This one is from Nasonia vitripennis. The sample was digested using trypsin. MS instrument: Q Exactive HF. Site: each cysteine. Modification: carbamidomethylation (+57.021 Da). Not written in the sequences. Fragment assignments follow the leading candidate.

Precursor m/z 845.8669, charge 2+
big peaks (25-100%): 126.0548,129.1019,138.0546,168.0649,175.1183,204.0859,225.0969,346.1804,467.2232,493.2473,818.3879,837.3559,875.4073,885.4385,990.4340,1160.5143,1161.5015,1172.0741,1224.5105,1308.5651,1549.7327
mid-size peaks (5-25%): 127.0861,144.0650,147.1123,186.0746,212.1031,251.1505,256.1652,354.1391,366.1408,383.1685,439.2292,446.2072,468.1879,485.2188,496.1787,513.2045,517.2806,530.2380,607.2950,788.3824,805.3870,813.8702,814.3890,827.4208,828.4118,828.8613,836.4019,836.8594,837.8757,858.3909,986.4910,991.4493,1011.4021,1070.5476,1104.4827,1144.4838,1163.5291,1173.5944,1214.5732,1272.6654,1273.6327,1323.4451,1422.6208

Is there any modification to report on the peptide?
No.

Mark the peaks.
175.1183,y1
346.1804,y3
493.2473,y4
607.2950,y5
818.3879,y7
875.4073,y8
990.4340,y9
1104.4827,y10
1161.5015,y11
1308.5651,y12
1422.6208,y13
383.1685,b4
530.2380,b5
858.3909,y8-17
1144.4838,y11-17
366.1408,b4-17
513.2045,b5-17
127.0861,a2
836.8594,precursor-18^2+
837.3559,precursor-17^2+

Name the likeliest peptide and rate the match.
GPNNFGNDGPNNFGNR (99%)

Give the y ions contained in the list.
y1, y3, y4, y5, y7, y8, y9, y10, y11, y12 and y13.